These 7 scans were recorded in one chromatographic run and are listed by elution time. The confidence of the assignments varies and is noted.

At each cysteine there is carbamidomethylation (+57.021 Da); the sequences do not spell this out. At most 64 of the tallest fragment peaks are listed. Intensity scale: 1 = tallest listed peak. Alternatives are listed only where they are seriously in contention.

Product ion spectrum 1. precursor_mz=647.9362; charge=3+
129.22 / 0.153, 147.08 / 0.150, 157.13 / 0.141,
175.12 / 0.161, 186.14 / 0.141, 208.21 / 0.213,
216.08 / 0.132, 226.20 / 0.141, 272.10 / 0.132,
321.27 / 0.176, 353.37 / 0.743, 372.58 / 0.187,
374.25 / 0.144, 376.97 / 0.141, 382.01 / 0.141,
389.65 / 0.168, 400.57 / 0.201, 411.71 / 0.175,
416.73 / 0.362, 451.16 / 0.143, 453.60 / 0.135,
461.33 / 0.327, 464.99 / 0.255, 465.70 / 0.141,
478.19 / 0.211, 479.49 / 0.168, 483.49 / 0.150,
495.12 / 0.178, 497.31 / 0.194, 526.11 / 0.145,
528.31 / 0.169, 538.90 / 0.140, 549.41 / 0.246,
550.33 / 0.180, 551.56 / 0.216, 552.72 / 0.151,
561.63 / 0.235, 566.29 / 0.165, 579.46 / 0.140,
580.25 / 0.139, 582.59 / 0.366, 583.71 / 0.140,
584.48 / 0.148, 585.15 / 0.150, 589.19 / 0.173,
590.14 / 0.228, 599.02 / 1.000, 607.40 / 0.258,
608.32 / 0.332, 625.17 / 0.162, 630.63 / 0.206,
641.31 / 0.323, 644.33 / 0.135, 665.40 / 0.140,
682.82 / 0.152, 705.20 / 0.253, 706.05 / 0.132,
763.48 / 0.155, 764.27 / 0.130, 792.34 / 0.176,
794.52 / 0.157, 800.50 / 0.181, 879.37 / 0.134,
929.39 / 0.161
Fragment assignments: 175.12: y1 +R; 374.25: y3 +AQ; 461.33: y4 +S; 608.32: y5 +M[Oxidation]; 705.20: y6 +P; 353.37: y6++; 792.34: y7 +S; 625.17: b5; 157.13: y1-H2O; 483.49: b9-H3PO4++ or y9++; 879.37: y8 or b7; 706.05: y6 iso1
Suggested sequence: RLS[Phospho]TSSS[Phospho]PSSSPM[Oxidation]SAQR (very low, 20%) / RLSTSS[Phospho]S[Phospho]PSSSPM[Oxidation]SAQR (very low, 15%) / RLSTSSS[Phospho]PS[Phospho]SSPM[Oxidation]SAQR (very low, 15%) / RLSTS[Phospho]SS[Phospho]PSSSPM[Oxidation]SAQR (very low, 10%) / other (low, 40%)
Measured neutral mass: 1940.787 Da

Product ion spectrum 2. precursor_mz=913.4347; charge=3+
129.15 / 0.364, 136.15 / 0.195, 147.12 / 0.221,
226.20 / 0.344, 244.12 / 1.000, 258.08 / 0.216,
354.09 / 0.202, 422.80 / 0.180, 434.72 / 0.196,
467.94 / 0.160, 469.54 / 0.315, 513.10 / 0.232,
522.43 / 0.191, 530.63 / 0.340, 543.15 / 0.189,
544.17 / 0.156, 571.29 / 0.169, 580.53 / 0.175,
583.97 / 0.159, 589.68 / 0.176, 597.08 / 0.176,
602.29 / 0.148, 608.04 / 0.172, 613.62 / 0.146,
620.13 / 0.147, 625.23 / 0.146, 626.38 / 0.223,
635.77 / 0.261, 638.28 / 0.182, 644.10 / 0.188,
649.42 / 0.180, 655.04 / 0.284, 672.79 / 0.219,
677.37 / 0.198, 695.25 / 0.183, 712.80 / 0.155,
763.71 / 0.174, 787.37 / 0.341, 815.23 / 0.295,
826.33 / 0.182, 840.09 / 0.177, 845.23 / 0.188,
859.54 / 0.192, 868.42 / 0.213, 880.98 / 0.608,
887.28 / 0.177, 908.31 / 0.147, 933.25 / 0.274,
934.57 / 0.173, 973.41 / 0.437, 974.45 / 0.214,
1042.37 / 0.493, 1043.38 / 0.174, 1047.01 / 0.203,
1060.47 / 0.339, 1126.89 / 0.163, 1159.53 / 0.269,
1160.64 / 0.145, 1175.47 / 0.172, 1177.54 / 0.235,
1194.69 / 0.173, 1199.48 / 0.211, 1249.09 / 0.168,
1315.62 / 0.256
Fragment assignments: 147.12: y1 +K; 244.12: y2 +P; 868.42: y8; 840.09: y15++; 543.15: b5; 787.37: b7 +ED; 422.80: b8++ +G; 973.41: b9 +E; 1060.47: b10 +S; 530.63: b10++; 1159.53: b11 +V; 580.53: b11++; 226.20: y2-H2O; 626.38: y6-NH3; 1194.69: y11-H3PO4; 826.33: b8-H2O; 1042.37: b10-H2O; 1315.62: b13-H2O; 129.15: a1 or y1-H2O; 469.54: y12+++ or y9-H3PO4++; 1199.48: y22++ or b23-H3PO4++; 880.98: parent-H3PO4+++; 974.45: b9 iso1; 1160.64: b11 iso1
Suggested sequence: RANSNEDGESVSSIQES[Phospho]PKISAQPK (high, 85%) / RANSNEDGESVSS[Phospho]IQESPKISAQPK (very low, 5%) / RANSNEDGESVS[Phospho]SIQESPKISAQPK (very low, 5%)
Matched intensity: 49% | Measured neutral mass: 2737.282 Da | Order taken from the database: R1-N5, E6-D7, S12-S17, P18-Q23

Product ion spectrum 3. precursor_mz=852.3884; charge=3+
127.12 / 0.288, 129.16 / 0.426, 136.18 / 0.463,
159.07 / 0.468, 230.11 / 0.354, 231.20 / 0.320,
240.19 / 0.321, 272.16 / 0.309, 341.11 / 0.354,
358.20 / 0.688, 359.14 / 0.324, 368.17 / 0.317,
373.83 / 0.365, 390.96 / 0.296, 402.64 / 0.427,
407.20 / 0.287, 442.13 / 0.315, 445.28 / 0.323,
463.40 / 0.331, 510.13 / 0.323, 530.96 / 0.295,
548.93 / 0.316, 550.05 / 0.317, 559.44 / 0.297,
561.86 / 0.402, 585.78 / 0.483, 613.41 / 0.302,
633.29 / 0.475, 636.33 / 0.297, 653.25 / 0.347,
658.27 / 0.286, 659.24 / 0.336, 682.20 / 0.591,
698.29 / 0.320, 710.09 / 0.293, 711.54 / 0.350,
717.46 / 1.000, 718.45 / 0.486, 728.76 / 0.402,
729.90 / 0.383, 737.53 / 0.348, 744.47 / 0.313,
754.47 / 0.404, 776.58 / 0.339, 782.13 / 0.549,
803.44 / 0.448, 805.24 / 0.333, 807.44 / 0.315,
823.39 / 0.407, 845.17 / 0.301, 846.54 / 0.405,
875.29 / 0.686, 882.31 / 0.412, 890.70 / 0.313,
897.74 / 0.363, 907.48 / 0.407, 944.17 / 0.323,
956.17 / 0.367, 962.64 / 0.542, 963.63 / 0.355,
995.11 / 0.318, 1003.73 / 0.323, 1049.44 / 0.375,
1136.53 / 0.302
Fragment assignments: 717.46: y7; 875.29: y9 +AS; 962.64: y10 +S; 1049.44: y11 +S; 1136.53: y12 +S; 129.16: y1-H2O; 407.20: b8-H3PO4++; 710.09: b6 or b13++; 823.39: b7 or y17++; 846.54: parent-H2O+++; 718.45: y7 iso1; 963.63: y10 iso1
Suggested sequence: DGKKS[Phospho]NLSS[Phospho]PSSASSSASPATTVTK (very low, 20%) / DGKKSNLS[Phospho]S[Phospho]PSSASSSASPATTVTK (very low, 15%) / DGKKSNLSS[Phospho]PS[Phospho]SASSSASPATTVTK (very low, 10%) / DGKKSNLSS[Phospho]PSS[Phospho]ASSSASPATTVTK (very low, 5%) / other (low, 50%)
Measured neutral mass: 2554.143 Da

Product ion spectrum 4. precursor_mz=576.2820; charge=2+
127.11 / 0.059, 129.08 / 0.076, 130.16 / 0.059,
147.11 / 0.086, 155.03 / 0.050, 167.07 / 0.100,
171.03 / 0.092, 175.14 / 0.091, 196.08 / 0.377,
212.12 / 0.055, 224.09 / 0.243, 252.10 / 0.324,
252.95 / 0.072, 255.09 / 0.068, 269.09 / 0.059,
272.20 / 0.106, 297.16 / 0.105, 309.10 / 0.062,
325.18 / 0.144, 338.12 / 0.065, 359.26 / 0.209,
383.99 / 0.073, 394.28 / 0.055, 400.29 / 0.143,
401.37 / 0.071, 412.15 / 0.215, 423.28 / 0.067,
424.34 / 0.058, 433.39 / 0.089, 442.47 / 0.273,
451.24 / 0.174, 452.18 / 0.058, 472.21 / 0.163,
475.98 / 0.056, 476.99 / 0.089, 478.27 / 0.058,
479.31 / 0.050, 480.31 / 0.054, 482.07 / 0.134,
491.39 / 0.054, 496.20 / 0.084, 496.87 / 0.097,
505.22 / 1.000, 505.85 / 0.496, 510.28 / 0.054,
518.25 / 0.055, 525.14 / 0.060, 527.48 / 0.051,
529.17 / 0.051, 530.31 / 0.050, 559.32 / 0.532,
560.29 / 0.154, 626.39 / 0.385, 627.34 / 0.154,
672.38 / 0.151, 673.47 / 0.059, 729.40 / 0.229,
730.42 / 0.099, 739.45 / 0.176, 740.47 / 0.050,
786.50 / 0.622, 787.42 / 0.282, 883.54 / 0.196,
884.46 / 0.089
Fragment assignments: 175.14: y1 +R; 272.20: y2 +P; 359.26: y3 +S; 472.21: y4 +I; 559.32: y5 +S; 672.38: y6 +L; 729.40: y7 +G; 786.50: y8 +G; 883.54: y9 +P; 442.47: y9++; 269.09: b2 +TS[Phospho]; 423.28: b4 +PG; 480.31: b5 +G; 255.09: y2-NH3; 433.39: y9-H2O++; 476.99: y10-H3PO4++; 171.03: b2-H3PO4; 325.18: b4-H3PO4; 338.12: a3; 560.29: y5 iso1; 673.47: y6 iso1; 730.42: y7 iso1; 787.42: y8 iso1; 884.46: y9 iso1
Suggested sequence: TS[Phospho]PGGLSISPR (high, 85%) / T[Phospho]SPGGLSISPR (very low, 10%)
Matched intensity: 41% | Measured neutral mass: 1150.549 Da | Order taken from the database: T1-S2

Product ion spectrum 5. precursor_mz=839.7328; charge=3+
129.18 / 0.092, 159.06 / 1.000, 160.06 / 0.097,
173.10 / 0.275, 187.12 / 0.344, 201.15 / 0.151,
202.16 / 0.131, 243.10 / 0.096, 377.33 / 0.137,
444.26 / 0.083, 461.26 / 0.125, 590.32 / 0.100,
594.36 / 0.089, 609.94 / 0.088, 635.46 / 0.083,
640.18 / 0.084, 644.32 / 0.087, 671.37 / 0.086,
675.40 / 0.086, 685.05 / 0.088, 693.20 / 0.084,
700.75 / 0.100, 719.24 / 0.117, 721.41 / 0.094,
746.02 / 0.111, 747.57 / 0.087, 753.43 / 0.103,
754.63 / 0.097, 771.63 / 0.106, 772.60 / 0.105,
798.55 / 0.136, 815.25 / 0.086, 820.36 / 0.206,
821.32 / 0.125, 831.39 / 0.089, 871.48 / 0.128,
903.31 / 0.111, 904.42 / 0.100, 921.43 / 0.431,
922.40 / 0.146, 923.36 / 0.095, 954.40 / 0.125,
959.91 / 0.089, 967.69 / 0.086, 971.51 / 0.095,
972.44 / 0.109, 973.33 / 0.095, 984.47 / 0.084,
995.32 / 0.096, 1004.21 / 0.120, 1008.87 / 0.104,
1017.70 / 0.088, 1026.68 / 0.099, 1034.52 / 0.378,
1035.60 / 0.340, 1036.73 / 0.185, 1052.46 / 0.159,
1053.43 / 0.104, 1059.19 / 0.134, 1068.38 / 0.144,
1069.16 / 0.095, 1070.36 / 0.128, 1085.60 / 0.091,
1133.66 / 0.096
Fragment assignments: 461.26: y4; 590.32: y5 +E; 719.24: y6 +E; 820.36: y7 +T; 921.43: y8 +T; 1034.52: y9 +I; 1133.66: y10 +V; 954.40: y17++; 201.15: b2 +TV; 1070.36: b9; 444.26: y4-NH3; 972.44: b9-H3PO4; 173.10: a2; 821.32: y7 iso1; 922.40: y8 iso1
Suggested sequence: TVNKS[Phospho]DDETINSVITTEENTVK (high, 85%) / T[Phospho]VNKSDDETINSVITTEENTVK (very low, 5%)
Matched intensity: 29% | Measured neutral mass: 2516.177 Da | Order taken from the database: T1-V2, N3-S5, D6-T9, I10-S12, N19-K22

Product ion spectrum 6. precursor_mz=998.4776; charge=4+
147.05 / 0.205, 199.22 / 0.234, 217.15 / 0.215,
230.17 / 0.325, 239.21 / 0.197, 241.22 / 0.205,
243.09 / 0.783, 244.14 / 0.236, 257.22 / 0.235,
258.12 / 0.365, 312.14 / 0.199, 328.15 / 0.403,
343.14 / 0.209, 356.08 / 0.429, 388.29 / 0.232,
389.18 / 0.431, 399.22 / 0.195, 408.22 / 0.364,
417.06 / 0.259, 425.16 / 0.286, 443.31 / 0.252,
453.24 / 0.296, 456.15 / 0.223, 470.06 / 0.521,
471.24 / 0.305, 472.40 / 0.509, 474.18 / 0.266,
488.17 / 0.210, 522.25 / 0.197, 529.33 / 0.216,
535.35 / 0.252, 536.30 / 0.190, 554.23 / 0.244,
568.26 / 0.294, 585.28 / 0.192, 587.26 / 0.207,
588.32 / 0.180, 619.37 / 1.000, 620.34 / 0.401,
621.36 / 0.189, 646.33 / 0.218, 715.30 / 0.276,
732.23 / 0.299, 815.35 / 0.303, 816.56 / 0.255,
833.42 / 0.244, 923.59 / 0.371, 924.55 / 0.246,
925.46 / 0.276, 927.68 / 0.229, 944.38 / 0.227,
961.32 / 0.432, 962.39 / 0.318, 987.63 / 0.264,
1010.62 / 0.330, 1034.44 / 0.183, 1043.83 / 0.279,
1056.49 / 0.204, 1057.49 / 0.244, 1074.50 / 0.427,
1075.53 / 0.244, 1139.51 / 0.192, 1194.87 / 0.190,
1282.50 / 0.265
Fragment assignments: 147.05: y1 +K; 388.29: y3 +LQ; 535.35: y4 +F; 923.59: y7 +PYQ; 1010.62: y8 +S; 1139.51: y9 +E; 987.63: y16++; 258.12: b2 +QE; 488.17: b4 +DD; 585.28: b5 +P; 732.23: b6 +F; 833.42: b7 +T; 961.32: b8 +Q; 1074.50: b9 +L; 257.22: y2-H2O; 646.33: y5-NH3; 356.08: b3-NH3; 568.26: b5-NH3; 815.35: b7-H2O; 944.38: b8-NH3; 1056.49: b9-H2O; 230.17: a2; 715.30: b6-NH3 or b12++; 1057.49: b9-NH3 or b19-H2O++; 1194.87: y20++ or b21++; 924.55: y7 iso1; 962.39: b8 iso1; 1075.53: b9 iso1
Suggested sequence: QEDDPFTQLINQSSANTQNQQAHQQESPYQFLQK (high, 90%)
Matched intensity: 42% | Measured neutral mass: 3989.881 Da | Order taken from the database: Q1-E2, I10-Q18, N19-Q25, P28-Q30, L32-Q33

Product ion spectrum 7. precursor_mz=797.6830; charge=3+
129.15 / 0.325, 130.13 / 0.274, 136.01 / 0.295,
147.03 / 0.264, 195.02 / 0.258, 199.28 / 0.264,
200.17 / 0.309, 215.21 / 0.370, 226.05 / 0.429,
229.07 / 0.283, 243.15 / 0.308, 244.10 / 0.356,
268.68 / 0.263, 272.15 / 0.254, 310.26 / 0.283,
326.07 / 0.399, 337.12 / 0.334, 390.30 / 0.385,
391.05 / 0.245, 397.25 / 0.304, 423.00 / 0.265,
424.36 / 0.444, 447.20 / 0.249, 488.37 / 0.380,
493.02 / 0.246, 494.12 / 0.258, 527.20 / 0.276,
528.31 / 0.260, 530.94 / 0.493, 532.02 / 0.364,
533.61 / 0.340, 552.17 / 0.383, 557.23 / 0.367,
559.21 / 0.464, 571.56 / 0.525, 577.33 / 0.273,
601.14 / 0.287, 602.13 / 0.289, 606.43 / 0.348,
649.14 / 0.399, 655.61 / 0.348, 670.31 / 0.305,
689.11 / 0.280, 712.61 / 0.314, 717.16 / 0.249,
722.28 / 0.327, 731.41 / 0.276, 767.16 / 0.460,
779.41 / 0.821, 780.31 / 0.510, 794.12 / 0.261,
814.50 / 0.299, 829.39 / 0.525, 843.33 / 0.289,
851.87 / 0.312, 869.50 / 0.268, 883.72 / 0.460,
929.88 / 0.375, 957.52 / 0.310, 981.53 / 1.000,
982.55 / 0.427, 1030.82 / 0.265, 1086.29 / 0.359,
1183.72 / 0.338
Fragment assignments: 147.03: y1 +K; 310.26: y2 +Y; 494.12: y4 +AL; 722.28: y6 +DL; 779.41: y7 +G; 981.53: y9 +DS; 243.15: b2 +LE; 649.14: b11++; 129.15: y1-H2O; 843.33: b8-H3PO4; 215.21: a2; 136.01: Imm-Y; 780.31: y7 iso1; 982.55: y9 iso1
Suggested sequence: LEADDS[Phospho]DDLENIDSGDLALYK (low, 60%) / LEADDSDDLENIDS[Phospho]GDLALYK (low, 40%)
Measured neutral mass: 2390.027 Da

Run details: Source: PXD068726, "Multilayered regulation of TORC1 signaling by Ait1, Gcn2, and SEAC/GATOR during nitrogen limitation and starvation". Organism of origin: Saccharomyces cerevisiae. The study examines how the TORC1 regulators Ait1, Gcn2 and SEAC/GATOR tune TORC1 signalling in budding yeast as cells shift from glutamine to proline medium and then to complete nitrogen starvation. Phosphoproteomics, with total protein measured from the enrichment flow-through, is compared across mutant strains and nitrogen conditions. Enzyme used for proteolysis: trypsin. The data come from Orbitrap Fusion Lumos. Low-resolution MS/MS; allow 0.5 m/z on fragment masses.